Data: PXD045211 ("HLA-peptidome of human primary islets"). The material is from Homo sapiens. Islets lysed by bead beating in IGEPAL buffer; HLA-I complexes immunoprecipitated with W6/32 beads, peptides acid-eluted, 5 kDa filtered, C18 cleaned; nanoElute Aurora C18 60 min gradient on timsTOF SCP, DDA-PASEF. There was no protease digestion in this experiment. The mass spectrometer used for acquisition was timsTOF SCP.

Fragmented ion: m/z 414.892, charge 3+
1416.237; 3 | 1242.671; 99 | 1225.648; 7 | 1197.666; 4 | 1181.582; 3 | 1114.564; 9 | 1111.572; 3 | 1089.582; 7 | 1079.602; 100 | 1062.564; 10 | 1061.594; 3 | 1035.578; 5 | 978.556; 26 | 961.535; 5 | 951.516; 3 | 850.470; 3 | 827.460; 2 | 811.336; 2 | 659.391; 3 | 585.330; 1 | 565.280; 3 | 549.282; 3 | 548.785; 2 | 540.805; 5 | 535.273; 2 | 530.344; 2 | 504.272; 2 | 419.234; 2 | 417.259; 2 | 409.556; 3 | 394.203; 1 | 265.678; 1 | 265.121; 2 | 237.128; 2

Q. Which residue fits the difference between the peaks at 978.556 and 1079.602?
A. The peaks are 101.046 apart, matching threonine (T) with residue mass 101.048.

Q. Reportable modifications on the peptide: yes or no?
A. Modifications to report: none.

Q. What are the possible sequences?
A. YTYRELRNK
Confidence: 99%

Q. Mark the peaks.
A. 417.26 (y3), 530.34 (y4), 265.68 (y4++), 659.39 (y5), 978.56 (y7), 1079.60 (y8), 265.12 (b2), 548.79 (b8++), 961.54 (y7-NH3), 1061.59 (y8-H2O), 1062.56 (y8-NH3), 237.13 (a2), 1242.67 (p), 549.28 (b8++ M+1)